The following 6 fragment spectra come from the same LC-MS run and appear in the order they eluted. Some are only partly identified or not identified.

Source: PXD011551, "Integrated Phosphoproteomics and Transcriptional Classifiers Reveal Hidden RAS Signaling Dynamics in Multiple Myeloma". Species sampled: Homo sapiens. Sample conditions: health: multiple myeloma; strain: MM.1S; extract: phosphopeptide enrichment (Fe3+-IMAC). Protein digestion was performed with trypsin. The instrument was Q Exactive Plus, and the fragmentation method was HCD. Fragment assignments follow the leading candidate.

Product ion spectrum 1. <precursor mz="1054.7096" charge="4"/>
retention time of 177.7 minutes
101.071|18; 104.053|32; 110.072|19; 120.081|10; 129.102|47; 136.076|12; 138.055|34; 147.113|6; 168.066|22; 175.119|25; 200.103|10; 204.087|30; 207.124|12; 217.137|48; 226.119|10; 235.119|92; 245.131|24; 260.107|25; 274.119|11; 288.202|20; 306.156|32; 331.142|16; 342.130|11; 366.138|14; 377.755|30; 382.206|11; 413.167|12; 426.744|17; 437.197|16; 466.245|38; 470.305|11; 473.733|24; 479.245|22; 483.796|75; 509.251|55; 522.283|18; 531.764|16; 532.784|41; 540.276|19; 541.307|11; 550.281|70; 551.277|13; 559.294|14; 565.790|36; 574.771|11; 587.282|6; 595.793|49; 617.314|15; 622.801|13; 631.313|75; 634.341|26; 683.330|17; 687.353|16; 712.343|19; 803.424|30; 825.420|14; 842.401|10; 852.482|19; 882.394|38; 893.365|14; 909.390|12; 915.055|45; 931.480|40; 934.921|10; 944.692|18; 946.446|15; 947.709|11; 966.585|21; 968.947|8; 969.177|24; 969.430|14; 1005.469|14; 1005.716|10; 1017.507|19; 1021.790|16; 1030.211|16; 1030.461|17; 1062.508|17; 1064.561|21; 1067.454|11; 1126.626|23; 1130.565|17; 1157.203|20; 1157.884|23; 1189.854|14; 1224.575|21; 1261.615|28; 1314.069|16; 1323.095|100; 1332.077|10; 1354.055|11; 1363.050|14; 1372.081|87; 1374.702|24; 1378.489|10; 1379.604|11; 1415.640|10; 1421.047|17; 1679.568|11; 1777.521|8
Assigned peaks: 175.119 -> y1 +R; 288.202 -> y2 +I; 852.482 -> y6; 426.744 -> y6^2; 1064.561 -> y8 +PD; 532.784 -> y8^2; 683.330 -> y11^2 +GED; 947.709 -> y24^3; 245.131 -> b2 +ML; 479.245 -> b4 +PH; 550.281 -> b5 +A; 803.424 -> b8 +PGV; 931.480 -> b9 +Q; 466.245 -> b9^2; 531.764 -> b10^2 +M; 595.793 -> b11^2 +Q; 1261.615 -> b12 +A; 631.313 -> b12^2; 1374.702 -> b13 +I; 470.305 -> y4-H3PO4; 377.755 -> y6-H3PO4^2; 966.585 -> y8-H3PO4; 483.796 -> y8-H3PO4^2; 541.307 -> y9-H3PO4^2; 634.341 -> y11-H3PO4^2; 842.401 -> y15-H3PO4^2; 1372.081 -> y24-H3PO4^2; 587.282 -> b11-NH3^2; 622.801 -> b12-NH3^2; 217.137 -> a2; 522.283 -> a5; 200.103 -> QA internal; 207.124 -> PH-CO internal; 226.119 -> APG internal; 235.119 -> PH internal; 260.107 -> QM internal; 306.156 -> PHA internal; 331.142 -> MQA internal; 342.130 -> PED internal; 382.206 -> PGVQ internal; 413.167 -> PEDA internal; 101.071 -> imm(Q); 104.053 -> imm(M); 110.072 -> imm(H)
Match: MLPHAPGVQMQAIPEDAVHEDS[Phospho]GDEDGEDPDKRIS[Phospho]IR picked at isotope +1 (confidence 0.90)
Protein match: Histone deacetylase 2 (HDAC2, Q92769)

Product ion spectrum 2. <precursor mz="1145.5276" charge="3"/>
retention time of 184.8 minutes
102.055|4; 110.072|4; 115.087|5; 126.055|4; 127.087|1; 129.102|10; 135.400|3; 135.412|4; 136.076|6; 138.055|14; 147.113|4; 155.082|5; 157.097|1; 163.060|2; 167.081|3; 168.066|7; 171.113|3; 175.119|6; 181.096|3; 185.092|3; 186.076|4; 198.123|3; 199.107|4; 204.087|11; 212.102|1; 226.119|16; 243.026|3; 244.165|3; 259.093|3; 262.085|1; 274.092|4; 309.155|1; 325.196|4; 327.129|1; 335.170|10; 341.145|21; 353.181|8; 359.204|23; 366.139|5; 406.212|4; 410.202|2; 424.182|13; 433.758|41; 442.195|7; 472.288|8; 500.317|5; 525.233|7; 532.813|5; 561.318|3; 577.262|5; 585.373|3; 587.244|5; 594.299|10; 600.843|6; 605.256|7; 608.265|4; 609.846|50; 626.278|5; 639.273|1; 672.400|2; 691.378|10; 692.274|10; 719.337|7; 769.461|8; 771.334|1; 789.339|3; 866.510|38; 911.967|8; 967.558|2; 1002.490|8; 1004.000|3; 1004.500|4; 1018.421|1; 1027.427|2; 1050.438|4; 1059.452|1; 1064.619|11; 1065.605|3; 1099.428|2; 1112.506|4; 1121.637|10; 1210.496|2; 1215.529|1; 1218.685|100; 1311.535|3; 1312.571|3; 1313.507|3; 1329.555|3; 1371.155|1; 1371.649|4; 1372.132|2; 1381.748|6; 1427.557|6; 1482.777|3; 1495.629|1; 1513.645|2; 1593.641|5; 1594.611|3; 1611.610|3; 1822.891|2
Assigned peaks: 175.119 -> y1 +R; 359.204 -> y3 +PS; 472.288 -> y4 +L; 585.373 -> y5 +I; 672.400 -> y6 +S; 769.461 -> y7 +P; 866.510 -> y8 +P; 433.758 -> y8^2; 967.558 -> y9 +T; 1064.619 -> y10 +P; 532.813 -> y10^2; 1121.637 -> y11 +G; 561.318 -> y11^2; 1218.685 -> y12 +P; 609.846 -> y12^2; 1381.748 -> y13 +Y; 691.378 -> y13^2; 911.967 -> y17^2; 1313.507 -> b12; 1427.557 -> b13 +N; 600.843 -> y12-H2O^2; 1215.529 -> b12-H3PO4; 608.265 -> b12-H3PO4^2; 1513.645 -> b15-H3PO4; 1593.641 -> b15-H2O; 1594.611 -> b15-NH3; 1059.452 -> b20-H3PO4^2; 127.087 -> PG-CO internal; 155.082 -> PG internal; 157.097 -> PS-CO internal; 167.081 -> PS-H2O internal; 171.113 -> PT-CO internal; 181.096 -> PT-H2O internal; 185.092 -> PS internal; 198.123 -> PQ-CO internal; 199.107 -> PT internal; 212.102 -> NP internal; 226.119 -> PQ internal; 262.085 -> M[Oxidation]N internal; 341.145 -> PQD internal; 353.181 -> PGPT internal; 410.202 -> PSPQ internal; 442.195 -> PQDT internal; 525.233 -> PSPQD internal; 605.256 -> PQDTY internal; 626.278 -> PSPQDT internal; 110.072 -> imm(H); 136.076 -> imm(Y)
Match: TSSDS[Phospho]ALHTSVM[Oxidation]NPSPQDTYPGPTPPSILPSR picked at isotope +1 (confidence 0.35); else TSSDSALHTS[Phospho]VM[Oxidation]NPSPQDTYPGPTPPSILPSR picked at isotope +1 (confidence 0.15); else TSS[Phospho]DSALHTSVM[Oxidation]NPSPQDTYPGPTPPSILPSR picked at isotope +1 (confidence 0.15); else TS[Phospho]SDSALHTSVM[Oxidation]NPSPQDTYPGPTPPSILPSR picked at isotope +1 (confidence 0.10)

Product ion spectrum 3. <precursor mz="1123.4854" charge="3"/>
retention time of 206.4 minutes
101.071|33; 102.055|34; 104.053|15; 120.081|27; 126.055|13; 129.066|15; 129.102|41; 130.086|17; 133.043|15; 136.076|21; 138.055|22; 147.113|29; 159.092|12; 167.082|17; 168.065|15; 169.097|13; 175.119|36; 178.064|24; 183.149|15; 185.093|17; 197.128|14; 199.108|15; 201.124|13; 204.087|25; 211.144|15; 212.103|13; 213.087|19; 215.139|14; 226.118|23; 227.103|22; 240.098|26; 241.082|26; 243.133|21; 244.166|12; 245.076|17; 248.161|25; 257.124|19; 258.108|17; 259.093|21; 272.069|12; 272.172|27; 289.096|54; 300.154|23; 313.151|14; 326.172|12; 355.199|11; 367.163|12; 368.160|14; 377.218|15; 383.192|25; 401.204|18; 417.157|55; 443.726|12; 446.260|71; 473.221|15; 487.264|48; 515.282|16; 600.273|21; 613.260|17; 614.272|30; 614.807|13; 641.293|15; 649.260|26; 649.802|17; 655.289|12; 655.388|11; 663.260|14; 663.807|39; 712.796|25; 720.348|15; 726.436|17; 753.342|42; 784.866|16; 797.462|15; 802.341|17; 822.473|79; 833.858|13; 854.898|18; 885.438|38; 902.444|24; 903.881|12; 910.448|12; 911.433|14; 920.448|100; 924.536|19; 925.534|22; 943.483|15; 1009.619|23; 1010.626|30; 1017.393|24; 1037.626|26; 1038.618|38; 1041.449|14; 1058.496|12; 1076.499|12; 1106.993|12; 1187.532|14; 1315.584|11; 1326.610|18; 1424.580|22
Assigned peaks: 147.113 -> y1 +K; 248.161 -> y2 +T; 446.260 -> y4 +PT; 613.260 -> y5 +S[Phospho]; 920.448 -> y8 +PPL; 289.096 -> b2 +C[Carbamidomethyl]Q; 417.157 -> b3 +Q; 663.260 -> b10^2; 1424.580 -> b11 +V; 712.796 -> b11^2; 833.858 -> b13^2 +LE; 129.102 -> y1-H2O; 130.086 -> y1-NH3; 515.282 -> y5-H3PO4; 822.473 -> y8-H3PO4; 902.444 -> y8-H2O; 1076.499 -> y10-H3PO4; 272.069 -> b2-NH3; 753.342 -> b6-H3PO4; 1017.393 -> b8-H3PO4; 614.272 -> b10-H3PO4^2; 1326.610 -> b11-H3PO4; 663.807 -> b11-H3PO4^2; 720.348 -> b12-H3PO4^2; 784.866 -> b13-H3PO4^2; 903.881 -> b15-H2O^2; 133.043 -> a1; 300.154 -> LEG internal; 401.204 -> LEGT internal; 101.071 -> imm(Q); 102.055 -> imm(E)
Match: C[Carbamidomethyl]QQPRT[Phospho]PS[Phospho]PLVLEGTIEQSS[Phospho]PPLS[Phospho]PTTK (confidence 0.70); else C[Carbamidomethyl]QQPRT[Phospho]PS[Phospho]PLVLEGTIEQS[Phospho]SPPLS[Phospho]PTTK (confidence 0.25)
Protein match: Lymphocyte-specific protein 1 (LSP1, P33241)

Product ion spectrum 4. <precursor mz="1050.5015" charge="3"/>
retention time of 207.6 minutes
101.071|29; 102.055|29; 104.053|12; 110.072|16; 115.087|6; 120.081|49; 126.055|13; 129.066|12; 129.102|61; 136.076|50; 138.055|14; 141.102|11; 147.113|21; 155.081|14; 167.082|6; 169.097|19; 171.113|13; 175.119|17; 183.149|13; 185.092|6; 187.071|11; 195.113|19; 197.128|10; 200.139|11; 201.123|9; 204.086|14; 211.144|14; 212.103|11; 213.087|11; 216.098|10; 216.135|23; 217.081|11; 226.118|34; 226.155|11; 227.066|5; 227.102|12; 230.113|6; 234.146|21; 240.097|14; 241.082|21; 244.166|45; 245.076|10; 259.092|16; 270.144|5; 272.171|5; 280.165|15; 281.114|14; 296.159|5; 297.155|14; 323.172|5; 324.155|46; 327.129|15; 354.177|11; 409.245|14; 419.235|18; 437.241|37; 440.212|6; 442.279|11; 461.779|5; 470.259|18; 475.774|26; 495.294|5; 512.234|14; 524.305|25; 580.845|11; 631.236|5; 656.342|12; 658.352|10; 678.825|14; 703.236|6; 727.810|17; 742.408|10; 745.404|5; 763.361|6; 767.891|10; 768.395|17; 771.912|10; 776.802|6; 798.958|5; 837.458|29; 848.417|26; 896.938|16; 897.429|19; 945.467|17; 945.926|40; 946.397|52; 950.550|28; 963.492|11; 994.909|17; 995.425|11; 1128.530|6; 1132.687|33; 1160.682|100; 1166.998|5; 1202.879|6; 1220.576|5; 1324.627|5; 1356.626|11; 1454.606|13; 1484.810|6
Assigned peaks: 147.113 -> y1 +K; 244.166 -> y2 +P; 470.259 -> y4 +PE; 946.397 -> y8; 776.802 -> y14^2; 994.909 -> y18^2; 837.458 -> b7; 419.235 -> b7^2; 950.550 -> b8 +L; 475.774 -> b8^2; 524.305 -> b9^2 +P; 1160.682 -> b10 +L; 580.845 -> b10^2; 742.408 -> b13^2 +PPE; 798.958 -> b14^2 +L; 129.102 -> y1-H2O; 226.155 -> y2-H2O; 270.144 -> y5-H3PO4^2; 848.417 -> y8-H3PO4; 1454.606 -> y14-H3PO4; 727.810 -> y14-H3PO4^2; 945.926 -> y18-H3PO4^2; 1132.687 -> a10; 212.103 -> PGG internal; 324.155 -> PPE internal; 327.129 -> PGGD internal; 437.241 -> LPPE internal; 440.212 -> PGGDL internal; 703.236 -> PPDS[Phospho]PE internal; 102.055 -> imm(E); 110.072 -> imm(H)
Match: TRHLLTDLPLPPELPGGDLS[Phospho]PPDS[Phospho]PEPK picked at isotope +1 (confidence 0.90)
Protein match: Cyclin-dependent kinase 12 (CDK12, Q9NYV4)

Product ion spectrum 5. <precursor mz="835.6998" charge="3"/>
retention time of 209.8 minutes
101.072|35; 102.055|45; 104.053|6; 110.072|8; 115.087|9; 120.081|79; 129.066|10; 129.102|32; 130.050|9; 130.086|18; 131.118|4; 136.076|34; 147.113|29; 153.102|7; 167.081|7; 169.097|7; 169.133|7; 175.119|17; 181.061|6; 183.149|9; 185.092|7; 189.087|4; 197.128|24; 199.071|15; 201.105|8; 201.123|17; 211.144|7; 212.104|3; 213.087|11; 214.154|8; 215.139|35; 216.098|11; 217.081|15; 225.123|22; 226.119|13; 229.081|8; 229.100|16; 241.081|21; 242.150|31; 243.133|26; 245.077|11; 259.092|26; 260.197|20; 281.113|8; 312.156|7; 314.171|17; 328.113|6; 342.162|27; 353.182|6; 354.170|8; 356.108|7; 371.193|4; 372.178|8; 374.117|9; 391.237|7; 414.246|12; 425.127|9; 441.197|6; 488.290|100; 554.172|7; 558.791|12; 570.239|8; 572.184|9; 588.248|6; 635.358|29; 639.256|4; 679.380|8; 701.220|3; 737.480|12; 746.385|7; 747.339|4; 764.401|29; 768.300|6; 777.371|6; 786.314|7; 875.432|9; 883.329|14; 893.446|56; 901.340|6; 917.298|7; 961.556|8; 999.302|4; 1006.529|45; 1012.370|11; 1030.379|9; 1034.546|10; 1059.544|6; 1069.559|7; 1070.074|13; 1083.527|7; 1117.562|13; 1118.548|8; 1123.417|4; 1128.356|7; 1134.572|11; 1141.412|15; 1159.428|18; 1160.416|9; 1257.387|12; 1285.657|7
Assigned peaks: 147.113 -> y1 +K; 260.197 -> y2 +L; 391.237 -> y3 +M; 488.290 -> y4 +P; 635.358 -> y5 +F; 764.401 -> y6 +E; 893.446 -> y7 +E; 1006.529 -> y8 +L; 1134.572 -> y9 +Q; 243.133 -> b2 +EL; 588.248 -> b5 +SEE; 999.302 -> b8 +S[Phospho]ED; 1128.356 -> b9 +E; 1257.387 -> b10 +E; 129.102 -> y1-H2O; 130.086 -> y1-NH3; 746.385 -> y6-H2O; 1117.562 -> y9-NH3; 558.791 -> y9-H2O^2; 225.123 -> b2-H2O; 312.156 -> b3-H2O; 441.197 -> b4-H2O; 570.239 -> b5-H2O; 786.314 -> b7-H3PO4; 901.340 -> b8-H3PO4; 1030.379 -> b9-H3PO4; 1159.428 -> b10-H3PO4; 102.055 -> a1; 215.139 -> a2; 189.087 -> SE-CO internal; 199.071 -> SE-H2O internal; 201.105 -> PM-CO internal; 201.123 -> LS internal; 214.154 -> LQ-CO internal; 217.081 -> SE internal; 229.100 -> PM internal; 241.081 -> EE-H2O internal; 242.150 -> LQ internal; 245.077 -> ED internal; 259.092 -> EE internal; 353.182 -> ELQ-H2O internal; 356.108 -> EDE-H2O internal; 371.193 -> ELQ internal; 372.178 -> EEL internal; 374.117 -> EDE internal; 101.072 -> imm(Q); 104.053 -> imm(M); 120.081 -> imm(F)
Match: ELSEES[Phospho]EDEELQLEEFPMLK picked at isotope +1 (confidence 0.90); else ELS[Phospho]EESEDEELQLEEFPMLK picked at isotope +1 (confidence 0.05)
Protein match: DnaJ homolog subfamily C member 2 (DNAJC2, Q99543)

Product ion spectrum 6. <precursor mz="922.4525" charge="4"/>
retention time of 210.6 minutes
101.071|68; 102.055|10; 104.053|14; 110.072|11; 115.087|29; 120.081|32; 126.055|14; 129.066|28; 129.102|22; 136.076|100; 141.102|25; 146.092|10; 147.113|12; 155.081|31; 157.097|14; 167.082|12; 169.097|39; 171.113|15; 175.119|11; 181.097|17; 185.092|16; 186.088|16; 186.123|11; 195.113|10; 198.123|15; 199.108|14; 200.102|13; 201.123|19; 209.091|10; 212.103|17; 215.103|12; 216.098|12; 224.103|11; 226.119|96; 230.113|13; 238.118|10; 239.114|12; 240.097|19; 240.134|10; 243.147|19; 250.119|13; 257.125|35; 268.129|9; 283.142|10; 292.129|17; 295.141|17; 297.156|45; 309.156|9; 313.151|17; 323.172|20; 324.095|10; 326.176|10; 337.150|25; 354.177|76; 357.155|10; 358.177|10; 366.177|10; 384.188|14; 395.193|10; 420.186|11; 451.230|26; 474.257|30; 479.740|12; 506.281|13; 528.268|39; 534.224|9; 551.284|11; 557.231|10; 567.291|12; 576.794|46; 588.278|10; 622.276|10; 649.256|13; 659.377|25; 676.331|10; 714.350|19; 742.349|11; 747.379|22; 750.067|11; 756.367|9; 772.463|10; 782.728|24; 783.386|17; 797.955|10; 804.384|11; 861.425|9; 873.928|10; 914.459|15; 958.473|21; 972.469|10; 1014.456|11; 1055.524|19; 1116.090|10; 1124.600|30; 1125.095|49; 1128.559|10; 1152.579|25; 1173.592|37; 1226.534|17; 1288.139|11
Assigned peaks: 147.113 -> y1 +K; 474.257 -> y4 +PTE; 659.377 -> y6 +GK; 772.463 -> y7 +I; 797.955 -> y15^2; 1173.592 -> y22^2; 782.728 -> y22^3; 157.097 -> b2 +VG; 324.095 -> b3 +S[Phospho]; 649.256 -> b6 +PLD; 1226.534 -> b11; 1124.600 -> y22-H3PO4^2; 226.119 -> b3-H3PO4; 323.172 -> b4-H3PO4; 551.284 -> b6-H3PO4; 714.350 -> b7-H3PO4; 914.459 -> b9-H3PO4; 1128.559 -> b11-H3PO4; 129.102 -> a2; 101.071 -> imm(Q); 102.055 -> imm(E); 136.076 -> imm(Y); 1125.095 -> y22-H3PO4^2 isotope
Match: VGS[Phospho]PLDYSLVDLPSTNGQS[Phospho]PGKAIENLIGKPTEK picked at isotope +2 (confidence 0.55); else VGS[Phospho]PLDYSLVDLPST[Phospho]NGQSPGKAIENLIGKPTEK picked at isotope +2 (confidence 0.15); else VGS[Phospho]PLDYSLVDLPS[Phospho]TNGQSPGKAIENLIGKPTEK picked at isotope +2 (confidence 0.10); else VGS[Phospho]PLDYSLVDLPS[Phospho]TN[Deamidated]GQSPGKAIENLIGKPTEK picked at isotope +1 (confidence 0.05)
Protein match: Remodeling and spacing factor 1 (RSF1, Q96T23)